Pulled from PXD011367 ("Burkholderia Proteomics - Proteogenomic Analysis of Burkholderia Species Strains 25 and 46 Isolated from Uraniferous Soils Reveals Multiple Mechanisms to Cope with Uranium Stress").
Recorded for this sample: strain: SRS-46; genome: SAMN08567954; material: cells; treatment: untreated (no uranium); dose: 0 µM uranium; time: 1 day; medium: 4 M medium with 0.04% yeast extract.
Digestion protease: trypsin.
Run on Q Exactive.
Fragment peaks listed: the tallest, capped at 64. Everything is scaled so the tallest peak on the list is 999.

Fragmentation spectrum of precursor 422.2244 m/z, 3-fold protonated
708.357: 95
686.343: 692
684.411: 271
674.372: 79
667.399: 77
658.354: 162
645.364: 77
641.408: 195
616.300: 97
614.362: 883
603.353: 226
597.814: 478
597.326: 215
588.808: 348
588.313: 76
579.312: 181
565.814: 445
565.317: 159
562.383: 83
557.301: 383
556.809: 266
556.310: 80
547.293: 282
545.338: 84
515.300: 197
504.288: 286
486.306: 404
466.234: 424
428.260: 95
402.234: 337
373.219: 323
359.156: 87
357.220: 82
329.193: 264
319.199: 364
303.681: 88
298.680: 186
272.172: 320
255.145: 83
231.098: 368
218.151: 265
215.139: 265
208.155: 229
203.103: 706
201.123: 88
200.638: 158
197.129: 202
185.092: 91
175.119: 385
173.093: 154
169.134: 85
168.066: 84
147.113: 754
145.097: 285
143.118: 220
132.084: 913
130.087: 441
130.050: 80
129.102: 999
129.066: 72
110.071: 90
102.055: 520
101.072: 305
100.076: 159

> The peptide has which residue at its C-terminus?
K, that is, lysine.

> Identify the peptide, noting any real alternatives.
ATRVEEIM(ox)TAK (confidence 0.99)

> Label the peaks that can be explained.
147.113 is y1 +K; 218.151 is y2 +A; 319.199 is y3 +T; 466.234 is y4 +M(ox); 579.312 is y5 +I; 708.357 is y6 +E; 173.093 is b2 +AT; 329.193 is b3 +R; 428.260 is b4 +V; 557.301 is b5 +E; 686.343 is b6 +E; 129.102 is y1-18; 130.087 is y1-17; 201.123 is y2-17; 402.234 is y4-64; 588.313 is y10-18^2+; 588.808 is y10-17^2+; 145.097 is a2; 658.354 is a6; 102.055 is imm(E)

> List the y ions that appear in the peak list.
y1, y2, y3, y4, y5 and y6.

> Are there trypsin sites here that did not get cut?
1, after R3.

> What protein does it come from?
CBS domain protein (DM43_507, A0AA88Z5I0, Burkholderia cepacia), residues 73 to 83 (shared; other genes: 5).